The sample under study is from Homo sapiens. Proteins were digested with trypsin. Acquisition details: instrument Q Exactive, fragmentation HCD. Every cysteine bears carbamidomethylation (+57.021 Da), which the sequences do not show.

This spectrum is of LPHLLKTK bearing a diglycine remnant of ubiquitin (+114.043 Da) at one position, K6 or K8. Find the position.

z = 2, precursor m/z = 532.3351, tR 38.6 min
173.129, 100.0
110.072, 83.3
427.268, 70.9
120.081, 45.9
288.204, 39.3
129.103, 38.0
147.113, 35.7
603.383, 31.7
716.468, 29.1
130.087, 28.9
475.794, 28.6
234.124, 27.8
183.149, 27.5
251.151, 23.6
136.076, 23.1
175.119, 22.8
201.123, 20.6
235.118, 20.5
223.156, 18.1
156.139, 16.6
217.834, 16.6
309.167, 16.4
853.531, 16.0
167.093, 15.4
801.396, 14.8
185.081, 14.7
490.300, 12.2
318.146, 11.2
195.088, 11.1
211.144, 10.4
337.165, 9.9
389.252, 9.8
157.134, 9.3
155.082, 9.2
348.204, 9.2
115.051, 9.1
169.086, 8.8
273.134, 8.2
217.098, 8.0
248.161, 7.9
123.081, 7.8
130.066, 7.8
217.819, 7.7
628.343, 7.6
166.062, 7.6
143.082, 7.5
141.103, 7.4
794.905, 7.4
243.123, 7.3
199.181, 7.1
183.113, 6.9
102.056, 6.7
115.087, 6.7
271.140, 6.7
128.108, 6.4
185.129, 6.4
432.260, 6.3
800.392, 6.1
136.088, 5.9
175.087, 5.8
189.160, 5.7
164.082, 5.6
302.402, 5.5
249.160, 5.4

The site turns out to be K6: LPHLLK[GG]TK. Judged by y(1) at 147.113 and y(2) at 248.161, the fit is to K6 and not to K8.

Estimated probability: 0.99
Assigned peaks:
m/z 147.11: y(1)
m/z 248.16: y(2)
m/z 490.30: y(3)
m/z 603.38: y(4)
m/z 716.47: y(5)
m/z 853.53: y(6)
m/z 427.27: y(6)(2+)
m/z 475.79: y(7)(2+)
m/z 211.14: b(2)
m/z 348.20: b(3)
m/z 129.10: y(1)-H2O
m/z 130.09: y(1)-NH3
m/z 183.15: a(2)
m/z 110.07: imm H